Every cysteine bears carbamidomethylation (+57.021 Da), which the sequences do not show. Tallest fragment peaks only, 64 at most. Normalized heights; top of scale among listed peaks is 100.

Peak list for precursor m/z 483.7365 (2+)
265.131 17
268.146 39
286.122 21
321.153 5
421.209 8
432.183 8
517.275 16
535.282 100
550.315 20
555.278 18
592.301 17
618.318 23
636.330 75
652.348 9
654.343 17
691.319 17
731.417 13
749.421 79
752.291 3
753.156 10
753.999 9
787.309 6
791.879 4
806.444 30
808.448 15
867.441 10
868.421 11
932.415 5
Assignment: CGLTPQYK - high, 98%
Mods: only the fixed ones
Precursor error: -5.8 ppm
Explained intensity: 65%
Bonds covered: 4 of 7
Order not shown by the fragments: P5-K8
Peak labels:
265.131 17 ?
268.146 39 y4 2+
286.122 21 ?
321.153 5 ?
421.209 8 y3-NH3
432.183 8 b4
517.275 16 y4-H2O
535.282 100 y4
550.315 20 ?
555.278 18 ?
592.301 17 ?
618.318 23 y5-H2O
636.330 75 y5
652.348 9 ?
654.343 17 ?
691.319 17 ?
731.417 13 y6-H2O
749.421 79 y6
752.291 3 ?
753.156 10 ?
753.999 9 ?
787.309 6 ?
791.879 4 ?
806.444 30 y7
808.448 15 ?
867.441 10 ?
868.421 11 ?
932.415 5 ?

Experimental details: Material from Flavobacterium johnsoniae was analysed. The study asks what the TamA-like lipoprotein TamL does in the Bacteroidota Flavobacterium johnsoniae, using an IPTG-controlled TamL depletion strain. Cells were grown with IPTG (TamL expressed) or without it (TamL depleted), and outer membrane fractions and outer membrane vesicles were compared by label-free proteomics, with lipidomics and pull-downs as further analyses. Recorded for this sample: medium: CYE medium. The peptides come from proteins digested with trypsin. Spectra from timsTOF Pro.